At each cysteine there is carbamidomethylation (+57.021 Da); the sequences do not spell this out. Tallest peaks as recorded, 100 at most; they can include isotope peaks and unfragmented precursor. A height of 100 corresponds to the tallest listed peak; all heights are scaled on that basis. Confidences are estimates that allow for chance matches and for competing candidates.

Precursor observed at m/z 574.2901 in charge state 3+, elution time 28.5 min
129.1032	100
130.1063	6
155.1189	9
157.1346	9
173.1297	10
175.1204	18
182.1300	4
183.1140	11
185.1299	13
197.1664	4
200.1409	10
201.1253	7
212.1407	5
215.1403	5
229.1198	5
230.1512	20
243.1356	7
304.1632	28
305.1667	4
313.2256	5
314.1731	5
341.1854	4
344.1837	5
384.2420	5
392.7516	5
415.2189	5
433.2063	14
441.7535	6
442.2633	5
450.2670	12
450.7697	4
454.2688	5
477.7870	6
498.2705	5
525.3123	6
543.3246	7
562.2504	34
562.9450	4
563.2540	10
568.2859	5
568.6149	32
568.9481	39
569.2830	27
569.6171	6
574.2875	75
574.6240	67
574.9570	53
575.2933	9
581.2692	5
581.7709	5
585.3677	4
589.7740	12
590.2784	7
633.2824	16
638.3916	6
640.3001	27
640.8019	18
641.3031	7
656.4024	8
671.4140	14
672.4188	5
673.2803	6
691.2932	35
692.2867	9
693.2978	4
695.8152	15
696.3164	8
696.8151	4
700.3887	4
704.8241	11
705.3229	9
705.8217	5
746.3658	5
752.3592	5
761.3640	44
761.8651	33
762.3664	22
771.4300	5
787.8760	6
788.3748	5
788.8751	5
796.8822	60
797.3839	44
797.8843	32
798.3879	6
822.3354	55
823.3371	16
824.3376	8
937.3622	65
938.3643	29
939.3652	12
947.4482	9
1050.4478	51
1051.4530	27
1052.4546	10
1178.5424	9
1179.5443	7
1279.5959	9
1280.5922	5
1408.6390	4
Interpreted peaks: 175.1204: y1 | 304.1632: y2 | 433.2063: y3 | 562.2504: y4 | 691.2932: y5 | 822.3354: y6 | 937.3622: y7 | 1050.4478: y8 | 1178.5424: y9 | 589.7740: y9++ | 1279.5959: y10 | 640.3001: y10++ | 1408.6390: y11 | 704.8241: y11++ | 761.3640: y12++ | 796.8822: y13++ | 200.1409: b2 | 313.2256: b3 | 671.4140: b6 | 392.7516: b7++ | 450.2670: b8++ | 673.2803: y5-H2O | 695.8152: y11-H2O++ | 752.3592: y12-H2O++ | 787.8760: y13-H2O++ | 182.1300: b2-H2O | 183.1140: b2-NH3 | 525.3123: b5-H2O | 384.2420: b7-NH3++ | 441.7535: b8-NH3++ | 568.2859: prec-H2O+++ | 568.6149: prec-NH3+++ | 574.2875: prec+++ | 157.1346: int. AL-CO | 185.1299: int. AL | 201.1253: int. LD-CO | 212.1407: int. TK-H2O | 215.1403: int. LE-CO | 229.1198: int. LD | 230.1512: int. TK | 243.1356: int. LE | 314.1731: int. ALE | 344.1837: int. LET | 415.2189: int. ALET | 305.1667: y2 isotope | 450.7697: b8++ isotope | 563.2540: y4 isotope | 568.9481: prec-NH3+++ isotope | 569.2830: prec-NH3+++ 2nd isotope | 569.6171: prec-NH3+++ 3rd isotope | 574.6240: prec+++ isotope | 574.9570: prec+++ 2nd isotope | 575.2933: prec+++ 3rd isotope | 590.2784: y9++ isotope | 640.8019: y10++ isotope | 641.3031: y10++ 2nd isotope | 672.4188: b6 isotope | 696.3164: y11-H2O++ isotope | 696.8151: y11-H2O++ 2nd isotope | 705.3229: y11++ isotope | 705.8217: y11++ 2nd isotope | 761.8651: y12++ isotope | 762.3664: y12++ 2nd isotope | 788.3748: y13-H2O++ isotope | 788.8751: y13-H2O++ 2nd isotope | 797.3839: y13++ isotope | 797.8843: y13++ 2nd isotope | 798.3879: y13++ 3rd isotope | 823.3371: y6 isotope | 824.3376: y6 2nd isotope | 938.3643: y7 isotope | 939.3652: y7 2nd isotope | 1051.4530: y8 isotope | 1052.4546: y8 2nd isotope | 1179.5443: y9 isotope | 1280.5922: y10 isotope
Possible peptides:
1. KALETKLDMEEEER: confident
Modifications: none | Formula: C71H121N19O28S | Calculated mass: 1719.8349 Da | Matched intensity: 85% | Backbone bonds with an ion: 13 of 13 | Measured neutral mass: 1719.848 Da | Order not fixed by the main ion series: none

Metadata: Organism of origin: Homo sapiens. Enzyme: trypsin. The data were collected using HCD fragmentation.